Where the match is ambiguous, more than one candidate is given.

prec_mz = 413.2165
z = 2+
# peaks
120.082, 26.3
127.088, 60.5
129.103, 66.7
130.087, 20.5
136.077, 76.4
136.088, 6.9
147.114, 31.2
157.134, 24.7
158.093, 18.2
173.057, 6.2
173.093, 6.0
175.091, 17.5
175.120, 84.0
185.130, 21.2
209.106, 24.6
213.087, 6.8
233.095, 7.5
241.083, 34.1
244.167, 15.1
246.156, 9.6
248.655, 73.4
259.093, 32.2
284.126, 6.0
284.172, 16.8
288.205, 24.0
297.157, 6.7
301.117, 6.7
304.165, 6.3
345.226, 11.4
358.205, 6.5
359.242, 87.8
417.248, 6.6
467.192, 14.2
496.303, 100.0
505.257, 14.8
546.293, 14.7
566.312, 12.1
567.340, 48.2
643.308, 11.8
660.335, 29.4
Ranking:
1. EEAHAIR - 0.65
2. EEHAAIR - 0.10
Peak identities, taking the likeliest candidate: 157.134 (int AI-28), 158.093 (y1-17), 175.120 (y1), 185.130 (int AI), 209.106 (int AH), 241.083 (b2-18), 248.655 (y4^2), 259.093 (b2), 284.172 (y5^2), 288.205 (y2), 359.242 (y3), 467.192 (b4), 496.303 (y4), 567.340 (y5)

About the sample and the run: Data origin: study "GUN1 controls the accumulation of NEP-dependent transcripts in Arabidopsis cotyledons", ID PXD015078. Derived from Arabidopsis thaliana. The sample: strain: Col-0; genotype: wild type; material: seedlings (cotyledons); treatment: lincomycin; time: 6 days after sowing; extract: soluble protein fraction. The proteins underwent trypsin digestion. The mass spectrometer used for acquisition was Q Exactive.